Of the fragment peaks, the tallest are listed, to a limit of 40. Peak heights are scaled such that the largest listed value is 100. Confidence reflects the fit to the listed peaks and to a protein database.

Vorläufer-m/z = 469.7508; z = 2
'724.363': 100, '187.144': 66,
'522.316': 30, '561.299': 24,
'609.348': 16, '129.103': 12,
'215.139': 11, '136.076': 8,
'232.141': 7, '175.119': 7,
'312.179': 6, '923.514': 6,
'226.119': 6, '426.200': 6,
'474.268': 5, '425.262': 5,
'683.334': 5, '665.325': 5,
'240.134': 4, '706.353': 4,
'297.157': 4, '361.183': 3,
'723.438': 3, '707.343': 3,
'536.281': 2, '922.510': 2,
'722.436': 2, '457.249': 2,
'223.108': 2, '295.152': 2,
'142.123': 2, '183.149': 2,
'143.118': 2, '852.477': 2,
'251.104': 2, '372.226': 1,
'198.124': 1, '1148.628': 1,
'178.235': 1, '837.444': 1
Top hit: TIYSLEGR
Match confidence: very high
Also possible: none found
Elemental formula: C41H67N11O14
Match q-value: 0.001
Organism: Trichoplusia ni
Neutral mass: 937.487 Da
Order not shown by the fragments: none
Peak labels: 136.08 [imm Y] | 175.12 [y_1] | 187.14 [a_2] | 215.14 [b_2] | 223.11 [int YS-CO] | 232.14 [y_2] | 251.10 [int YS] | 361.18 [y_3] | 474.27 [y_4] | 561.30 [y_5] | 706.35 [y_6-H2O] | 707.34 [y_6-NH3] | 724.36 [y_6] | 837.44 [y_7]

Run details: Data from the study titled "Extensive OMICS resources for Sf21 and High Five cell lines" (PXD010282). Organisms in this study: Spodoptera frugiperda and Trichoplusia ni. Sample details: strain: High Five; material: cells; extract: tryptic peptides, high pH reversed-phase prefractionated; method: MaxQuant Andromeda peak list, HCD FTMS. Enzymatic digestion was performed using trypsin. Where isotope peaks gave a fragment's charge, it was converted to its singly charged m/z.